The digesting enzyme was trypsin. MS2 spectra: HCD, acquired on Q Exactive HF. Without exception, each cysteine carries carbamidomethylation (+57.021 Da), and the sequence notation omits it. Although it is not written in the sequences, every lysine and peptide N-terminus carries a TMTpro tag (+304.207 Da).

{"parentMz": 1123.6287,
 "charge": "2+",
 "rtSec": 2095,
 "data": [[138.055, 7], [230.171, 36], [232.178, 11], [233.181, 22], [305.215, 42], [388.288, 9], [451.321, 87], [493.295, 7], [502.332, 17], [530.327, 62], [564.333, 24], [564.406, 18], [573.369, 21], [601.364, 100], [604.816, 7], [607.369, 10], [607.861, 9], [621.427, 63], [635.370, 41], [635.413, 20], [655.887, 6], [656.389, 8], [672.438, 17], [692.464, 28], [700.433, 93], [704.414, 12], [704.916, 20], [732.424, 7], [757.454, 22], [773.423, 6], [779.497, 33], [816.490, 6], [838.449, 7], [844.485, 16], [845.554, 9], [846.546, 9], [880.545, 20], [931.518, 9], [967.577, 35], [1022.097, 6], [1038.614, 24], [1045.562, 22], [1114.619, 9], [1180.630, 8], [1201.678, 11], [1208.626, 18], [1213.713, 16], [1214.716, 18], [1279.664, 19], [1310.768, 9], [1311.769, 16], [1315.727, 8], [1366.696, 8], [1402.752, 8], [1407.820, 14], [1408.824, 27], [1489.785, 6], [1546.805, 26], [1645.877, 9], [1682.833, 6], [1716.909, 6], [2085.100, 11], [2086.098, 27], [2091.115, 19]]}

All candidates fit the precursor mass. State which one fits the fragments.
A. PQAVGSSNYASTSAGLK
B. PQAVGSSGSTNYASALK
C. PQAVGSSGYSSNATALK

A, which is PQAVGSSNYASTSAGLK.

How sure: 0.90
Peak assignments:
mz,ion
305.215,tag ion
451.321,y1
502.332,a2
530.327,b2
564.406,y2
573.369,a3
601.364,b3
621.427,y3
672.438,a4
692.464,y4
700.433,b4
757.454,b5
779.497,y5
816.490,a6
844.485,b6
880.545,y6
931.518,b7
967.577,y7
1038.614,y8
1045.562,b8
1114.619,p-H2O++
1180.630,a9
1201.678,y9
1208.626,b9
1279.664,b10
1315.727,y10
1366.696,b11
1402.752,y11
1489.785,y12
1546.805,y13
1645.877,y14
1682.833,b15
1716.909,y15